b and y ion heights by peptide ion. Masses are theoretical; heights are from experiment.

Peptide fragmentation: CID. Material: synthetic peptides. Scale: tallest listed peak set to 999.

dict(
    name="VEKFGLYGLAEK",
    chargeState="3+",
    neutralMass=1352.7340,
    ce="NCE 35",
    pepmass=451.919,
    mz=[147.1128, 174.0999, 229.1183, 230.6419, 259.1526, 276.1554, 281.1552, 337.6972, 340.6843, 347.1925, 357.2133, 397.2263, 419.2289, 425.7371, 447.7396, 460.2766, 499.2713, 504.2816, 517.2980, 561.3031, 563.3188, 604.3215, 627.8401, 674.3872, 680.3614, 793.4454, 837.4505, 850.4669, 894.4720, 997.5353, 1078.5931],
    int=[26, 1, 182, 45, 24, 21, 5, 148, 462, 207, 26, 22, 168, 25, 9, 113, 56, 44, 706, 28, 999, 34, 868, 224, 346, 6, 38, 22, 23, 54, 3],
    ann=["y1", "y3(2+)", "b2", "y4(2+)", "y5(2+)", "y2", "b5(2+)", "b6(2+)", "y6(2+)", "y3", "b3", "y7(2+)", "b7(2+)", "y8(2+)", "b8(2+)", "y4", "y9(2+)", "b4", "y5", "b5", "y10(2+)", "b11(2+)", "y11(2+)", "b6", "y6", "y7", "b7", "y8", "b8", "y9", "b10"]
)

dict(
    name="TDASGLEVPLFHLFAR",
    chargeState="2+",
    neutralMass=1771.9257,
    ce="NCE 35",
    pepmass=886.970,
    mz=[288.1190, 375.1510, 393.2245, 432.1725, 506.3085, 545.2566, 550.3242, 614.8455, 634.3195, 643.3674, 671.3875, 674.2991, 690.8615, 699.8983, 743.4142, 773.3676, 778.9328, 790.4359, 836.4463, 870.4203, 903.5200, 983.5044, 1000.5727, 1099.6411, 1130.5729, 1228.6837, 1267.6317, 1341.7678, 1380.7158, 1398.7892, 1485.8213, 1527.7842, 1556.8584, 1598.8213],
    int=[10, 4, 23, 4, 36, 27, 13, 9, 2, 83, 23, 53, 4, 44, 63, 138, 319, 59, 21, 26, 17, 24, 999, 235, 19, 229, 39, 32, 33, 33, 7, 16, 1, 19],
    ann=["b3", "b4", "y3", "b5", "y4", "b6", "y9(2+)", "y10(2+)", "b12(2+)", "y5", "y11(2+)", "b7", "b13(2+)", "y12(2+)", "y13(2+)", "b8", "y14(2+)", "y6", "y15(2+)", "b9", "y7", "b10", "y8", "y9", "b11", "y10", "b12", "y11", "b13", "y12", "y13", "b14", "y14", "b15"]
)

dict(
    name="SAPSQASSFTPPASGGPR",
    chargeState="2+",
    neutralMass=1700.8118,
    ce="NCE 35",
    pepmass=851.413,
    mz=[256.1292, 272.1717, 329.1932, 343.1612, 386.2146, 420.2221, 471.2198, 473.2467, 493.7563, 537.2723, 542.2569, 544.2838, 616.3069, 629.2889, 641.3365, 680.3362, 716.3210, 723.8522, 738.3893, 772.3786, 839.4370, 863.3893, 964.4371, 986.5054, 1061.4899, 1073.5375, 1158.5426, 1160.5695, 1229.5797, 1231.6066, 1316.6117, 1359.6652, 1373.6332, 1430.6547, 1446.6971, 1527.7074, 1543.7500, 1614.7871],
    int=[1, 4, 6, 3, 24, 1, 25, 48, 1, 1, 38, 4, 6, 21, 30, 38, 24, 4, 955, 999, 265, 26, 303, 130, 10, 97, 4, 151, 28, 82, 20, 6, 7, 7, 8, 2, 2, 1],
    ann=["b3", "y2", "y3", "b4", "y4", "y9(2+)", "b5", "y5", "y10(2+)", "y11(2+)", "b6", "y6", "y13(2+)", "b7", "y7", "y14(2+)", "b8", "y15(2+)", "y8", "y16(2+)", "y9", "b9", "b10", "y10", "b11", "y11", "b12", "y12", "b13", "y13", "b14", "y14", "b15", "b16", "y15", "b17", "y16", "y17"]
)

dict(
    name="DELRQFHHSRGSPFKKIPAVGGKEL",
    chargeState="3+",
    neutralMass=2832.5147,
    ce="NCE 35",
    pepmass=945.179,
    mz=[301.6790, 337.1976, 358.1609, 389.2395, 395.1981, 446.2609, 463.7276, 503.2824, 506.3135, 514.2620, 532.2570, 570.3610, 575.7731, 602.3508, 642.3206, 653.8236, 673.3879, 682.3344, 692.4216, 725.8503, 735.9376, 764.4483, 770.4407, 789.3890, 842.4988, 883.5247, 911.9584, 926.4479, 976.0059, 1011.6197, 1023.0738, 1032.5480, 1063.5068, 1081.0743, 1096.6080, 1116.5929, 1139.7147, 1150.5388, 1160.6373, 1166.1271, 1194.6378, 1223.1486, 1238.6879, 1286.7831, 1287.1960, 1306.6399, 1351.7173, 1359.7512, 1363.6614, 1383.8358, 1450.6935, 1470.8679, 1527.8893, 1547.7462, 1771.0225],
    int=[2, 9, 4, 27, 3, 26, 4, 123, 5, 37, 11, 5, 7, 86, 24, 77, 49, 60, 5, 52, 12, 24, 610, 44, 16, 168, 181, 173, 555, 89, 28, 999, 35, 49, 25, 270, 34, 11, 56, 554, 132, 179, 4, 19, 19, 11, 3, 10, 3, 48, 5, 5, 25, 1, 4],
    ann=["y6(2+)", "y7(2+)", "b3", "y3", "b6(2+)", "y4", "b7(2+)", "y5", "y10(2+)", "b4", "b8(2+)", "y11(2+)", "b9(2+)", "y6", "b5", "b10(2+)", "y7", "b11(2+)", "y13(2+)", "b12(2+)", "y14(2+)", "y15(2+)", "y8", "b6", "y16(2+)", "y9", "b15(2+)", "b7", "b16(2+)", "y10", "y19(2+)", "b17(2+)", "b8", "b18(2+)", "y20(2+)", "b19(2+)", "y11", "b9", "y21(2+)", "b20(2+)", "b21(2+)", "b22(2+)", "y22(2+)", "y12", "b23(2+)", "b10", "b24(2+)", "y24(2+)", "b11", "y13", "b12", "y14", "y15", "b13", "y17"]
)

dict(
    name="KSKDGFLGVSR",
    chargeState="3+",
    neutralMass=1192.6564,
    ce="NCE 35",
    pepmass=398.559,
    mz=[175.1190, 181.1133, 209.6241, 216.1343, 230.1317, 258.6425, 262.1510, 266.1661, 332.1767, 339.7003, 344.2292, 361.2194, 368.2110, 388.7187, 417.2294, 418.2408, 459.2562, 466.7636, 489.7720, 510.2797, 516.2776, 531.3250, 533.2880, 663.3461, 678.3933, 735.4148, 776.4301, 833.4516, 850.4418],
    int=[16, 4, 9, 19, 4, 2, 118, 139, 55, 5, 16, 130, 11, 253, 26, 999, 18, 26, 46, 11, 25, 154, 427, 46, 4, 17, 10, 3, 20],
    ann=["y1", "y3(2+)", "y4(2+)", "b2", "b4(2+)", "b5(2+)", "y2", "y5(2+)", "b6(2+)", "y6(2+)", "b3", "y3", "y7(2+)", "b7(2+)", "b8(2+)", "y4", "b4", "b9(2+)", "y9(2+)", "b10(2+)", "b5", "y5", "y10(2+)", "b6", "y6", "y7", "b7", "b8", "y8"]
)

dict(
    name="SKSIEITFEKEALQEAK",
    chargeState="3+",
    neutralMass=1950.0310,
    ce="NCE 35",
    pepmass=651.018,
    mz=[216.1343, 218.1499, 238.1292, 273.1501, 294.6712, 303.1663, 330.1898, 347.1925, 380.2160, 394.7111, 416.2504, 458.7585, 475.2511, 518.2715, 523.2798, 545.2930, 582.3190, 588.3351, 596.8140, 658.3770, 659.3723, 682.3588, 703.8799, 759.4247, 768.4012, 788.4149, 802.9302, 824.9432, 867.4514, 868.4593, 902.9700, 906.4931, 916.5098, 932.5068, 1035.5356, 1045.5524, 1163.6306, 1192.6208, 1292.6732, 1293.6685, 1363.7103, 1406.7526, 1476.7944, 1604.8530],
    int=[49, 23, 1, 1, 1, 11, 6, 10, 1, 1, 9, 16, 16, 2, 10, 11, 4, 24, 17, 12, 32, 9, 57, 26, 95, 66, 11, 165, 66, 999, 26, 11, 22, 3, 24, 12, 4, 6, 1, 6, 1, 1, 1, 1],
    ann=["b2", "y2", "y4(2+)", "b5(2+)", "y5(2+)", "b3", "y6(2+)", "y3", "b7(2+)", "y7(2+)", "b4", "y8(2+)", "y4", "b9(2+)", "y9(2+)", "b5", "b10(2+)", "y5", "y10(2+)", "b6", "y6", "b12(2+)", "y12(2+)", "b7", "y13(2+)", "y7", "b14(2+)", "y14(2+)", "b15(2+)", "y15(2+)", "b16(2+)", "b8", "y8", "y16(2+)", "b9", "y9", "b10", "y10", "b11", "y11", "b12", "y12", "b13", "b14"]
)

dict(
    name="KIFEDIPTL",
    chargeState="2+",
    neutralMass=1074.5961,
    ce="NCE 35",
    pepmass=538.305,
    mz=[233.1496, 242.1863, 259.6523, 317.1658, 330.2024, 373.7078, 389.2547, 422.2342, 443.2864, 472.7580, 518.2973, 558.3134, 633.3243, 687.3560, 746.4083, 834.4244, 843.4611, 944.5088, 947.5084],
    int=[43, 9, 1, 1, 779, 2, 31, 23, 77, 97, 40, 15, 82, 24, 999, 34, 37, 160, 2],
    ann=["y2", "b2", "b4(2+)", "b5(2+)", "y3", "b6(2+)", "b3", "b7(2+)", "y4", "b8(2+)", "b4", "y5", "b5", "y6", "b6", "y7", "b7", "b8", "y8"]
)

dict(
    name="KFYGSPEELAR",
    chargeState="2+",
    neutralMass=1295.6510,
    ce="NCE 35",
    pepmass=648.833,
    mz=[246.1561, 276.1707, 292.1474, 309.1663, 357.6927, 359.2401, 401.2087, 405.1951, 439.2340, 469.7163, 488.2827, 496.2554, 511.2511, 526.2584, 561.7769, 583.2875, 584.7853, 617.3253, 680.3402, 714.3781, 801.4101, 809.3828, 858.4316, 938.4254, 1021.4949, 1051.5095, 1122.5466, 1168.5634],
    int=[20, 105, 3, 2, 18, 66, 8, 13, 73, 12, 108, 72, 14, 4, 6, 151, 90, 245, 18, 599, 188, 49, 609, 62, 999, 26, 58, 700],
    ann=["y2", "b2", "b5(2+)", "y5(2+)", "y6(2+)", "y3", "y7(2+)", "b7(2+)", "b3", "b8(2+)", "y4", "b4", "y9(2+)", "b9(2+)", "b10(2+)", "b5", "y10(2+)", "y5", "b6", "y6", "y7", "b7", "y8", "b8", "y9", "b9", "b10", "y10"]
)